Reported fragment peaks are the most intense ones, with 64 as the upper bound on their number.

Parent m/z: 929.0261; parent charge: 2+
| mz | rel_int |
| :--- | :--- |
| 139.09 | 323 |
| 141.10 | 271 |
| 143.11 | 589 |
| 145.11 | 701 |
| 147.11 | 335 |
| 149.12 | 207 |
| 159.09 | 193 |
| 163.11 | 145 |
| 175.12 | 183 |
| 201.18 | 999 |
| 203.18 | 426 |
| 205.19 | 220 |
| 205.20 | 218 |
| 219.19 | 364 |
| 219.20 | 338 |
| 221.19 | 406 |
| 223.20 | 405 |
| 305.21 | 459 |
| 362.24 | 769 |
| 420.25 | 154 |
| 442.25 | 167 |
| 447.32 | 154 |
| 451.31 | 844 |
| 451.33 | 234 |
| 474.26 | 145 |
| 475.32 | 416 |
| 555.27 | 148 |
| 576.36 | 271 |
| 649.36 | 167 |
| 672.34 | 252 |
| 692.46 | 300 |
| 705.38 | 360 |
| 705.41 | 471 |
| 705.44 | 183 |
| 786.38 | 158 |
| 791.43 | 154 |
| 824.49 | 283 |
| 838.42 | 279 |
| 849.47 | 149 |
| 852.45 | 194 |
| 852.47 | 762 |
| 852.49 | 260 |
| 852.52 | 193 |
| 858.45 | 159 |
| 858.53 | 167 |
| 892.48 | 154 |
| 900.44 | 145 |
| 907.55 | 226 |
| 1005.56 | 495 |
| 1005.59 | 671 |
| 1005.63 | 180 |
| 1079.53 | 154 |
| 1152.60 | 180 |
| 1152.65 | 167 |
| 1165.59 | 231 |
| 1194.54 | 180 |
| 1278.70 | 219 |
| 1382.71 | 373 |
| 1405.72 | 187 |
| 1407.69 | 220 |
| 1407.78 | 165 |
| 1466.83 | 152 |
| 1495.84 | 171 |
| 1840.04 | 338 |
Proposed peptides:
#1 [iTRAQ8plex]-GLTEFPSELQK[iTRAQ8plex] (0.99)
Modified residues: an iTRAQ 8-plex tag on the N-terminus and an iTRAQ 8-plex tag on K11
Theoretical neutral mass: 1856.0505 Da
Precursor error: -6.9 ppm
Explained intensity: 30%
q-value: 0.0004
Protein match: Leucine rich repeat containing 57 (LRRC57, A0ABI7XS16)
Location: 25-35
Organism: Felis catus
Fragment assignments: 362.24 (b1), 447.32 (a2), 451.31 (y1), 475.32 (b2), 576.36 (b3), 692.46 (y3), 705.41 (b4), 824.49 (a5), 852.47 (b5), 1005.59 (y6), 1152.65 (y7), 1165.59 (b8), 1278.70 (b9), 1495.84 (y10)

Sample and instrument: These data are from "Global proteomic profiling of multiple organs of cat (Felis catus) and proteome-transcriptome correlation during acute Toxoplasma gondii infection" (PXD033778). This one is from Felis catus. Sample details: time: 7 days post-infection. The enzyme used for digestion was trypsin. Spectra were acquired on TripleTOF 5600.